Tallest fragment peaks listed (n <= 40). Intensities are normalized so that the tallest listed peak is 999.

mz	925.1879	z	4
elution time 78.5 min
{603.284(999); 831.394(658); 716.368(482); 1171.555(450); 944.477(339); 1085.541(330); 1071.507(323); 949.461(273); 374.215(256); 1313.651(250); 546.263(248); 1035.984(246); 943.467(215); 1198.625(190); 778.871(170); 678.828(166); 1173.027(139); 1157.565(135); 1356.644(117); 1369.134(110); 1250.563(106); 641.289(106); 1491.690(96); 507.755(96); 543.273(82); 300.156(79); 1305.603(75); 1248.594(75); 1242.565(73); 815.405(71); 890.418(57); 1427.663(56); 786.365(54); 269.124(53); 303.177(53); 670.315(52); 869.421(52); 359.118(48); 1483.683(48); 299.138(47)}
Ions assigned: 303.177 -> y3, 374.215 -> y4, 546.263 -> y6, 603.284 -> y7, 716.368 -> y8, 831.394 -> y9, 944.477 -> y10, 1356.644 -> y15, 678.828 -> y15²⁺, 1035.984 -> y22²⁺, 1071.507 -> y23²⁺, 1250.563 -> y26²⁺, 300.156 -> b3, 815.405 -> b7, 943.467 -> b8, 507.755 -> b9²⁺, 1085.541 -> b10, 543.273 -> b10²⁺, 1198.625 -> b11, 1313.651 -> b12, 778.871 -> b14²⁺, 949.461 -> b18²⁺, 1171.555 -> b22²⁺, 1248.594 -> b24²⁺, 1305.603 -> b25²⁺, 1491.690 -> b29²⁺, 1242.565 -> y14-NH3, 670.315 -> y15-NH3²⁺, 269.124 -> int(PGN), 359.118 -> int(DNE)
Putative IDs:
1) ADLMDRLQAALDNEAGGRPAM[+15.9949]EPGNGSLDLGGDAAGR, 99%
Modified residues: oxidation on M21; Precursor mass error: +0.1 ppm; Share of listed intensity explained: 89%; Bond coverage: 20 of 36; Source protein: Heterogeneous nuclear ribonucleoprotein U (Hnrnpu, Q8VEK3); Residues: 32-68; Taxon: Mus musculus; Measured neutral mass: 3696.722 Da; Order not fixed by the main ion series: A1-L3, M4-L7, N13-E14, G16-R18, P19-E22, P23-G24, G26-S27, G32-D33, A35-R37

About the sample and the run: In terms of species, the sample is from Mus musculus. The protein sample was treated with trypsin for digestion. Instrument used: Q Exactive HF-X. Fragmentation used: HCD.